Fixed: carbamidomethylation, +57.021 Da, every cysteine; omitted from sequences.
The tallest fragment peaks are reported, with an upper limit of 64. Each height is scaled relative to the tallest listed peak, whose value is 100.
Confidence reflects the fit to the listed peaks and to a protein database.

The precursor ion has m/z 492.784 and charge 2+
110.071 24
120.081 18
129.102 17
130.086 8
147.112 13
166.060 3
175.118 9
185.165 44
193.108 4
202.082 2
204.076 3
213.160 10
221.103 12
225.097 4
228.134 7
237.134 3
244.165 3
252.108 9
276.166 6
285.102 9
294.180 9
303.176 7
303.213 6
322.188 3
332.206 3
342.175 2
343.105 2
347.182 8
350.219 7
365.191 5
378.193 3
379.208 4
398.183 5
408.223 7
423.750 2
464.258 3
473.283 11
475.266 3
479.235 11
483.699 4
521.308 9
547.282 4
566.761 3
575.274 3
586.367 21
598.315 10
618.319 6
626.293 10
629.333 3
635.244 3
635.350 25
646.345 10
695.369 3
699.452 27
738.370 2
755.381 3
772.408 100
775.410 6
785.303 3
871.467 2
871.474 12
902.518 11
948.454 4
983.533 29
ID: LVHNLNFK
Certainty: near certain, 99%
Molecular formula: C46H73N13O11 | Theoretical neutral mass: 983.5553 Da | Backbone bonds with an ion: 7 of 7 | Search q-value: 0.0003 | Order not fixed by the main ion series: none
Ion assignments: 110.071 (immonium H); 120.081 (immonium F); 129.102 (y1-H2O); 130.086 (y1-NH3); 147.112 (y1); 185.165 (a2); 213.160 (b2); 228.134 (int(NL)); 237.134 (int(VH)); 252.108 (int(HN)); 294.180 (y2); 332.206 (b3-H2O); 342.175 (int(NLN)); 350.219 (b3); 365.191 (int(HNL)); 378.193 (y6-NH3++); 408.223 (y3); 464.258 (b4); 479.235 (int(HNLN)); 521.308 (y4); 618.319 (y5-NH3); 635.350 (y5); 755.381 (y6-NH3); 772.408 (y6); 871.474 (y7)

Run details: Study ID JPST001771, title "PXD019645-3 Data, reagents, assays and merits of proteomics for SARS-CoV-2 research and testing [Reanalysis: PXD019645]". Sample conditions: material: cells. Digestion enzyme: trypsin. Spectra were acquired on Orbitrap Fusion Lumos.